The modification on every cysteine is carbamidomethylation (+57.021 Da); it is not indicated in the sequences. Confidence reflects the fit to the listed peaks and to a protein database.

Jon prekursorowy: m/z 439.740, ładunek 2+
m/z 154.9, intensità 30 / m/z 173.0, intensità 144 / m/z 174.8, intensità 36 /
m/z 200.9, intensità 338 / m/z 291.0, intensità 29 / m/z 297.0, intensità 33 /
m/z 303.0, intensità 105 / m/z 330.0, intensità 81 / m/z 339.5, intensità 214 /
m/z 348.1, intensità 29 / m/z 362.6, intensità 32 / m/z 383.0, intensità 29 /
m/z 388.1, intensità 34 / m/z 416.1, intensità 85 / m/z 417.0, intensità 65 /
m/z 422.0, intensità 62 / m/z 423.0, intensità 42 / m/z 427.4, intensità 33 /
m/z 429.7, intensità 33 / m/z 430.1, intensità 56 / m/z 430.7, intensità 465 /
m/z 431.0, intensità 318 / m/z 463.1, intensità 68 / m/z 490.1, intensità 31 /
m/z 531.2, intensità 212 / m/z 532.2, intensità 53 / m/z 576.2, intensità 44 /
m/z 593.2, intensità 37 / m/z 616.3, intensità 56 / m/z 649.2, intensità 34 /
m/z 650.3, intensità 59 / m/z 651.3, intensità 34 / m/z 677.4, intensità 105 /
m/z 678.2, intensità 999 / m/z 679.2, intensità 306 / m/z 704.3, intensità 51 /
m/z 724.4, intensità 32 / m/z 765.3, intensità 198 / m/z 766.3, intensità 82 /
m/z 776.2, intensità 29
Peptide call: LSFDIQR (confident)
Intensity explained: 74%; Neutral mass: 877.465 Da; Order not shown by the fragments: none
Explained peaks: a2 173.0; b2 200.9; y2 303.0; b3-H2O 330.0; y5^2 339.5; b3 348.1; y6^2 383.0; y3 416.1; parent-H2O^2 430.7; b4 463.1; y4 531.2; y4 isotope 532.2; b5 576.2; y5 678.2; y5 isotope 679.2; b6 704.3; y6 765.3; y6 isotope 766.3

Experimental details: The sample comes from Rhizobium cf. leguminosarum. The sample: material: whole cell lysate; treatment: sulfoquinovose. Digest: trypsin. Instrument used: LTQ Orbitrap Elite. Fragmentation used: CID. Fragment m/z values are accurate only to about 0.5.